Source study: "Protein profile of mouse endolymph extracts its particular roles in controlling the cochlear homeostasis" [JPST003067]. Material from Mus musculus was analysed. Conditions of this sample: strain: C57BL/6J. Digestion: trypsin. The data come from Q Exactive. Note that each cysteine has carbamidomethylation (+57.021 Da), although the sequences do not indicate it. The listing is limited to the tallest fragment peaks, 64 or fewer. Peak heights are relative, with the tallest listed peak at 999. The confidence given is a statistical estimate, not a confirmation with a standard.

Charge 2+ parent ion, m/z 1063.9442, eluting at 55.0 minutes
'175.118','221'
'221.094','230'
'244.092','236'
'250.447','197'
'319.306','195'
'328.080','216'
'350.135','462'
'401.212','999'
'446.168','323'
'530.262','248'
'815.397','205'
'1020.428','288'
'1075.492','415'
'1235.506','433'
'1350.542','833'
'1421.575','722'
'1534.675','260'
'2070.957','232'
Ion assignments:
175.118: y1
221.094: internal YG
244.092: b2
350.135: internal YGE
401.212: y3
446.168: b4-H2O
530.262: y4
1075.492: y8
1235.506: y9
1350.542: y10
1421.575: y11
1534.675: y12
Matches:
1. ENYGELADCCTK[+27.9949]QEPER (prob. 85%)
Explained intensity: 80%
Cleavages seen: 9 of 16
Organism: Mus musculus
Precursor neutral mass: 2125.874 Da